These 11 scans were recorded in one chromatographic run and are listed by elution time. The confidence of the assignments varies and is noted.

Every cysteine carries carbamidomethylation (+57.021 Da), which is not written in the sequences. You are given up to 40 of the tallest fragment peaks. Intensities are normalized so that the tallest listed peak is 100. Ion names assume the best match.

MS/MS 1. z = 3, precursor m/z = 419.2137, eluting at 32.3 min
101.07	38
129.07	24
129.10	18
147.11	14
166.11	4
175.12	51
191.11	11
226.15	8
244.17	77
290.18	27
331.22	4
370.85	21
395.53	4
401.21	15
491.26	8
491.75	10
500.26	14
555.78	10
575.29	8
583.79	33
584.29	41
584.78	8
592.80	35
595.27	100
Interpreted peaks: y1 +R = 175.12, y2 +R = 331.22, y2 2+ = 166.11, y7 2+ = 500.26, y9 2+ +GQ = 592.80, y9 3+ = 395.53, b2 +AG = 129.07, y7-H2O 2+ = 491.26, y9-H2O 2+ = 583.79, y9-NH3 2+ = 584.29, a2 = 101.07
Possible identities:
  AGQYAYRDRR [99%]
Mass error: -2.0 ppm; Taxon: Pseudomonas putida

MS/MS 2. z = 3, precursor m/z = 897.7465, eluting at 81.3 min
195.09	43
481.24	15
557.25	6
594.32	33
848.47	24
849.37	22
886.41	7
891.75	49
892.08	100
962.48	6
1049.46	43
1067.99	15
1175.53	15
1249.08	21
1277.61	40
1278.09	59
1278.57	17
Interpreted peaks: y4 = 481.24, y5 +I = 594.32, y20 2+ = 1067.99, y22 2+ +TN = 1175.53, y23 2+ +F = 1249.08, y24 2+ +G = 1277.61, b2 +HG = 195.09, b5 +FTN = 557.25, b16 2+ = 886.41, b20 2+ = 1049.46, precursor-H2O 3+ = 891.75, precursor-NH3 3+ = 892.08
Possible identities:
  HGFTNPDADRLSHGEHGGPDIGYNK [90%]
Mass error: -1.7 ppm; Taxon: Pseudomonas putida

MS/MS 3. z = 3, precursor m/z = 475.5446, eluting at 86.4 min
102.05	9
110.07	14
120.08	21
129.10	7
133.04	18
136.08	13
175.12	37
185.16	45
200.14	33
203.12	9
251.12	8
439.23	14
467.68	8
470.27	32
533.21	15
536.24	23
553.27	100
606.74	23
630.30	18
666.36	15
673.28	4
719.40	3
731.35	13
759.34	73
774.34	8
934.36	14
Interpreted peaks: y1 +R = 175.12, y5 = 673.28, y6 +T = 774.34, y7 +C = 934.36, y7 2+ = 467.68, y8 2+ +M = 533.21, y9 2+ +F = 606.74, a2 = 185.16, Imm-H = 110.07, Imm-F = 120.08, Imm-C(cam) = 133.04
Possible identities:
  VLFMCTHNSCR [99%]
Mass error: -2.8 ppm; Taxon: Pseudomonas putida
Looks chimeric with: ARLECEINTYR, charge 3, m/z 475.57; its peaks: y3 = 439.23, b4 = 470.27, y4 = 553.27, b5 = 630.30, y5 = 666.36, b6 = 759.34

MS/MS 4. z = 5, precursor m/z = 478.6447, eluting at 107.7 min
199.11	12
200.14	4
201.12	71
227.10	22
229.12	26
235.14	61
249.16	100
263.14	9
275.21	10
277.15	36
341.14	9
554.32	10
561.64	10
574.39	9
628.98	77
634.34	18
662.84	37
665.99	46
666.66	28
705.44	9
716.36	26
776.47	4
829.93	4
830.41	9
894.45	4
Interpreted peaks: y2 +KK = 275.21, y5 +VSL = 574.39, y6 +M = 705.44, y7 +A = 776.47, y12 2+ = 716.36, y14 2+ +NI = 829.93, y15 2+ +E = 894.45, y16 3+ +P = 628.98, b2 +IY = 277.15, a2 = 249.16, internal EP-CO = 199.11, internal SL = 201.12, internal EP = 227.10, internal VE = 229.12
Possible identities:
  IYVEPENIDKCDHAMVSLKK [45%]
  IYVEPENLDKCDHAMVSLKK [45%]

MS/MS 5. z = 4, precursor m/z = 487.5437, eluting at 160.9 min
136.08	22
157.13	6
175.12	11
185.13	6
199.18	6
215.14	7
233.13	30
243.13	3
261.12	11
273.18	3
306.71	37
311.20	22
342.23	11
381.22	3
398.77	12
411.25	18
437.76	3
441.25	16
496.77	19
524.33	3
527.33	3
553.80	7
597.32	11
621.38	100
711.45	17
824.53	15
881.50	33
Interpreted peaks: y1 +R = 175.12, y3 +HV = 411.25, y4 +L = 524.33, y5 +P = 621.38, y5 2+ = 311.20, y7 +PY = 881.50, y7 2+ = 441.25, b4 = 527.33, b6 +LA = 711.45, b7 +L = 824.53, y8-H2O 2+ = 496.77, y9-NH3 2+ = 553.80, internal LA-CO = 157.13, internal LA = 185.13, internal EI-CO = 215.14, internal PY-CO = 233.13, internal EI = 243.13, internal PY = 261.12, Imm-Y = 136.08
Possible identities:
  RKEILALLEPYPLHVR [99%]
Mass error: -0.4 ppm; Taxon: Pseudomonas putida

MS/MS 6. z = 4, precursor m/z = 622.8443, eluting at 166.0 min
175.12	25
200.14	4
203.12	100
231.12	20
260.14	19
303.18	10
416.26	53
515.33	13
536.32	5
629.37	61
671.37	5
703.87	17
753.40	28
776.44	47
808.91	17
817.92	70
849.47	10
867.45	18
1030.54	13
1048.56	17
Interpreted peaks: y1 +R = 175.12, y2 +Q = 303.18, y3 +L = 416.26, y4 +V = 515.33, y5 +N = 629.37, y6 +F = 776.44, y10 = 1048.56, b2 +MK = 260.14, b13 2+ = 671.37, y10-H2O = 1030.54
Possible identities:
  MKPVKVGICGLGTVGGGTFNVLQR [90%]
Mass error: +1.1 ppm; Taxon: Pseudomonas putida

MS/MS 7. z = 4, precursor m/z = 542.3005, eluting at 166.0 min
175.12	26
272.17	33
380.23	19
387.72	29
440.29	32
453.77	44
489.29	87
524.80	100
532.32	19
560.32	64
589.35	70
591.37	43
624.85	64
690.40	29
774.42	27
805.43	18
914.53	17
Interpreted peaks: y1 +R = 175.12, y2 +P = 272.17, y4 +FI = 532.32, y5 +G = 589.35, y6 +T = 690.40, y7 +D = 805.43, b5 = 591.37, b7 2+ +PA = 380.23, b8 2+ +F = 453.77, b9 2+ +A = 489.29, b10 2+ +A = 524.80, b11 2+ +A = 560.32, b12 2+ +E = 624.85
Possible identities:
  RILAHPAFAAAELDTGFIPR [75%]
  RIIAHPAFAAAELDTGFIPR [25%]

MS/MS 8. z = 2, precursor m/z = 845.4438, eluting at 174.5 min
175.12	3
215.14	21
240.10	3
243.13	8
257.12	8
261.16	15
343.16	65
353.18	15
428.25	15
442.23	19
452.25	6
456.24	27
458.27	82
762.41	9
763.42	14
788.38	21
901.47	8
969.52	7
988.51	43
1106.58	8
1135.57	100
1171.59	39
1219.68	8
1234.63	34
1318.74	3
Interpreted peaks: y1 +R = 175.12, y4 +PSV = 458.27, y7 +NTD = 788.38, y8 +I = 901.47, y9 +S = 988.51, y10 +F = 1135.57, y11 +V = 1234.63, b3 +IDN = 343.16, b4 +L = 456.24, y8-H2O 2+ = 442.23, a4 = 428.25
Possible identities:
  IDNLVFSINTDPSVR [85%]
  LDNLVFSINTDPSVR [10%]
Mass error: -0.2 ppm; Taxon: Pseudomonas putida

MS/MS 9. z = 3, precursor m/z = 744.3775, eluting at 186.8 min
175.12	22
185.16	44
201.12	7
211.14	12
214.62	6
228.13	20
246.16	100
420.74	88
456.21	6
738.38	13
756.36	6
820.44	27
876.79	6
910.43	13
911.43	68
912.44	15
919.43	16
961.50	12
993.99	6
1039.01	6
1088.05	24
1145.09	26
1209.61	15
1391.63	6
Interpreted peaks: y1 +R = 175.12, y2 +A = 246.16, y6 = 756.36, y7 +Y = 919.43, y11 = 1391.63, b3 2+ +RRD = 214.62, b7 2+ = 420.74, b12 2+ = 738.38
Possible identities:
  RRDILADEETLYAFYEAR [90%]
Mass error: +4.0 ppm; Taxon: Pseudomonas putida

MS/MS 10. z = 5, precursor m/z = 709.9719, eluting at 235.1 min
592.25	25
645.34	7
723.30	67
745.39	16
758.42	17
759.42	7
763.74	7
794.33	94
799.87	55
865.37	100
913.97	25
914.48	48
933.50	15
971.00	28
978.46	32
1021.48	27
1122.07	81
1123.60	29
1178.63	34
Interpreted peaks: y5 = 592.25, y6 +M = 723.30, y7 +A = 794.33, y8 +A = 865.37, y9 +L = 978.46, b10 = 1123.60, b16 2+ = 913.97, b20 2+ = 1122.07, b21 2+ +L = 1178.63
Possible identities:
  LLNQADRLAQQKGDQFISSELVLLAAMDENSK [90%]
Mass error: +1.0 ppm; Taxon: Pseudomonas putida

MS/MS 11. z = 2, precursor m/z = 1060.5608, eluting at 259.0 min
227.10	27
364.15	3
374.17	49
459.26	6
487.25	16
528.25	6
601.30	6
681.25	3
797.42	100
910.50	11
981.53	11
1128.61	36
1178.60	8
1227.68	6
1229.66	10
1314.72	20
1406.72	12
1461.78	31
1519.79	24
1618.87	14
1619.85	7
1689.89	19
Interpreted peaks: y5 = 601.30, y7 +PV = 797.42, y8 +I = 910.50, y9 +A = 981.53, y10 +F = 1128.61, y11 +V = 1227.68, y12 +S = 1314.72, y13 +F = 1461.78, b14 = 1519.79, b5-H2O = 528.25, internal PE = 227.10, internal PEF = 374.17, internal PEFI = 487.25
Possible identities:
  TAPEFIFSVFAIPVGSYFK [90%]
Mass error: +1.9 ppm; Taxon: Pseudomonas putida

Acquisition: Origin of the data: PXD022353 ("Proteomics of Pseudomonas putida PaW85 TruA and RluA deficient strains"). The sample was prepared from Pseudomonas putida KT2440. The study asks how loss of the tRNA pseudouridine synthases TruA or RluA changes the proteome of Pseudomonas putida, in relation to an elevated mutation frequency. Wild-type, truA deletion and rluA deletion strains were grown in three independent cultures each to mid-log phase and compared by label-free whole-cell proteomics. Conditions of this sample: strain: PaW85 (KT2440 isogenic); material: whole cells; genotype: truA deletion; medium: M9 glucose + casamino acids; time: mid-log phase. Digestion enzyme: trypsin. Instrument used: LTQ Orbitrap XL.